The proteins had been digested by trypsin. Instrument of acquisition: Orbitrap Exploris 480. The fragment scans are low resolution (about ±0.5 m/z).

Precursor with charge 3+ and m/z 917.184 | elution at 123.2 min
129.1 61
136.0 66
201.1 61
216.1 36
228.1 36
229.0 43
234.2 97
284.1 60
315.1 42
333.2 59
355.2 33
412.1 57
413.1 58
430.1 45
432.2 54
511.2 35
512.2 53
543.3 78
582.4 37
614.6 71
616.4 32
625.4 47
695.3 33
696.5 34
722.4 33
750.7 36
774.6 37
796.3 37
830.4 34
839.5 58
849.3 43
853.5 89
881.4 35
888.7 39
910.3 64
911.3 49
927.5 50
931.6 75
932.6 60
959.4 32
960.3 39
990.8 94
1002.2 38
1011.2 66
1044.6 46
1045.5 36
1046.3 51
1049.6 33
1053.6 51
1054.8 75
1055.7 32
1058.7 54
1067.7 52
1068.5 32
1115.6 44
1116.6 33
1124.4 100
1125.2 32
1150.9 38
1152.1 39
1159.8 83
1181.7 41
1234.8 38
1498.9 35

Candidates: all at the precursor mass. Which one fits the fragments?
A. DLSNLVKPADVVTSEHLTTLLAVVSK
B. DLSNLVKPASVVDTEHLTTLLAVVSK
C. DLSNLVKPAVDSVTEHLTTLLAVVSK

Choice A, DLSNLVKPADVVTSEHLTTLLAVVSK.

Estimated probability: 0.99
Ion assignments:
129.1 → y(1)-H2O
201.1 → a(2)
229.0 → b(2)
234.2 → y(2)
333.2 → y(3)
412.1 → b(4)-H2O
432.2 → y(4)
543.3 → b(5)
616.4 → y(6)
830.4 → y(8)
849.3 → y(16)++
853.5 → b(16)++
910.3 → b(17)++
931.6 → y(9)
990.8 → y(19)++
1011.2 → b(19)++
1044.6 → y(10)
1045.5 → y(10) iso1
1053.6 → b(10)
1054.8 → y(20)++
1067.7 → b(20)++
1124.4 → b(21)++
1159.8 → b(22)++
1181.7 → y(11)
1498.9 → y(14)